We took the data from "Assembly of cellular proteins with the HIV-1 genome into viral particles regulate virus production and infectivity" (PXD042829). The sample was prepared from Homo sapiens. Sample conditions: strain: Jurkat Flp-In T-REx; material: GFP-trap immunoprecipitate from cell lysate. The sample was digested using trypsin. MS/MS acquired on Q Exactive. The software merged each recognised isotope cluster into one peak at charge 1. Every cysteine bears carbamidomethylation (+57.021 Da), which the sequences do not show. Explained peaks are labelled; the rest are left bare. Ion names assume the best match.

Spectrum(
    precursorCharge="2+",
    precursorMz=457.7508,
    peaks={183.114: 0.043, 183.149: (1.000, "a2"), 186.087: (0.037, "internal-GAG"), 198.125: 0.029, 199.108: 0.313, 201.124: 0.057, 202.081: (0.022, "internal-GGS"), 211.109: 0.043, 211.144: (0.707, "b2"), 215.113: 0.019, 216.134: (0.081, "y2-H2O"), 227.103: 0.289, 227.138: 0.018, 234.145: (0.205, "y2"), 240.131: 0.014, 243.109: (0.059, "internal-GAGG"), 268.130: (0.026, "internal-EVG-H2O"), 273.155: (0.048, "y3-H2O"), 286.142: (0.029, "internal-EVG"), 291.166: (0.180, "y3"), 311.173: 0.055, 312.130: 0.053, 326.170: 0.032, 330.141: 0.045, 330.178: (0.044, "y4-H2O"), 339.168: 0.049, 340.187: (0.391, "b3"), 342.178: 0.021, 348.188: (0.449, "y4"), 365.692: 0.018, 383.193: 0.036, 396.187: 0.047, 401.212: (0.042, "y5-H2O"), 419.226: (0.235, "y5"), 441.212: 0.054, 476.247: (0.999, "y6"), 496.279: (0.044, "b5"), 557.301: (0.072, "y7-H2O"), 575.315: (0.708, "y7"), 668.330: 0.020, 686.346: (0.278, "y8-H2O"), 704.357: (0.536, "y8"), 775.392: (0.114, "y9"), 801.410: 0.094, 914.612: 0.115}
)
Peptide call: [Delta:H(2)C(2)]-IAEVGAGGSK
How sure: 90%
Calculated monoisotopic mass: 913.4869 Da; Precursor mass error: +0.2 ppm; Share of listed intensity explained: 81%; Cleavages seen: 8 of 9; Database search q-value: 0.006